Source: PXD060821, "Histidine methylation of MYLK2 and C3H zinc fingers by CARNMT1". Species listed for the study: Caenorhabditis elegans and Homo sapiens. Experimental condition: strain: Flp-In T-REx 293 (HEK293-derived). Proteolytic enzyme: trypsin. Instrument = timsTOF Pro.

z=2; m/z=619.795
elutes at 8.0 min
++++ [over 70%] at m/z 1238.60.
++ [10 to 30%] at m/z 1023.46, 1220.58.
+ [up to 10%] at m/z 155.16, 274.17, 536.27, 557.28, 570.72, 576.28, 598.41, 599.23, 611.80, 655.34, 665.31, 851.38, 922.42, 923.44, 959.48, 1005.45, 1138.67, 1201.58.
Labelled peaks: 536.27 is y4, 665.31 is y5 +E, 851.38 is y7 +GE, 922.42 is y8 +A, 1023.46 is y9 +T, 576.28 is y10^2 +K, 1005.45 is y9-H2O
Best candidate: SKTAGEEEM[+15.9949]IK
Chance of being right: 99%
Not ruled out: none close
Molecular formula: C50H87N13O21S | Calculated monoisotopic mass: 1237.5860 Da | Matched intensity: 19% | Bond coverage: 6 of 10 | Protein's organism: Homo sapiens